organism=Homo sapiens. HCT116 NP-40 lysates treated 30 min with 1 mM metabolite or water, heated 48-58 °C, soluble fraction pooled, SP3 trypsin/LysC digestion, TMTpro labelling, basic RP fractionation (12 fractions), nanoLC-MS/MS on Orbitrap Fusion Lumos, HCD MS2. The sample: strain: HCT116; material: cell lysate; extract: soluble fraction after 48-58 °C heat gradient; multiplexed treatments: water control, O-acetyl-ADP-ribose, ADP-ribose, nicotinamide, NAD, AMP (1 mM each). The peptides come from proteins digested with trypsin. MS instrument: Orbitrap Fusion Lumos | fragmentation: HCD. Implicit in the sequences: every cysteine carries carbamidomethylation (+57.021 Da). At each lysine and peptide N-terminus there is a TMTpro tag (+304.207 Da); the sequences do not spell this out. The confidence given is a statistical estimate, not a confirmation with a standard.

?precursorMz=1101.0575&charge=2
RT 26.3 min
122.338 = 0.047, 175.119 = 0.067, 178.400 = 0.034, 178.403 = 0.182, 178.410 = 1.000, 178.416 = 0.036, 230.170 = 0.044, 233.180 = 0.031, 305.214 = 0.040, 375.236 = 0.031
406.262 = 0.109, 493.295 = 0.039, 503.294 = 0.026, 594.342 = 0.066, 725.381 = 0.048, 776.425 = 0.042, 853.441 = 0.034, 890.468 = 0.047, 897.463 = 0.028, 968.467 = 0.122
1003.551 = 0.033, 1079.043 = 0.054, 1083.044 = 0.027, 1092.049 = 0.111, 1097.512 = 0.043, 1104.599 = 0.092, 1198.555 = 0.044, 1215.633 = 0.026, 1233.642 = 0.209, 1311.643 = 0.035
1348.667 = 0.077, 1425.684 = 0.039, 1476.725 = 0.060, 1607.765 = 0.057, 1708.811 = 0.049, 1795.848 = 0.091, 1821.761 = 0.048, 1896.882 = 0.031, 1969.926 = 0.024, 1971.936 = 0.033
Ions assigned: 175.119 is y1, 305.214 is cleaved tag, 375.236 is y3, 406.262 is b1, 493.295 is b2, 503.294 is y4, 594.342 is b3, 725.381 is b4, 776.425 is y7, 853.441 is b5, 890.468 is y8, 968.467 is b6, 1003.551 is y9, 1092.049 is p-H2O++, 1097.512 is b7, 1104.599 is y10, 1198.555 is b8, 1215.633 is y11-H2O, 1233.642 is y11, 1311.643 is b9, 1348.667 is y12, 1425.684 is b10, 1476.725 is y13, 1607.765 is y14, 1708.811 is y15, 1795.848 is y16, 1896.882 is b15-NH3
Potential peptides:
#1 TSTMQDETLNSSVQSIR (confidence 0.99)
Modifications: only the fixed ones; Molecular formula: C83[13C]7H154N24[15N]2O35S; Monoisotopic mass: 2200.0966 Da; Mass error: +1.7 ppm; Share of listed intensity explained: 51%; Bond coverage: 13 of 16; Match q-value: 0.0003; Source protein: ETS-related transcription factor Elf-1 (ELF1, P32519); Position in protein: 403-419; Species: Homo sapiens; Observed mass: 2200.100 Da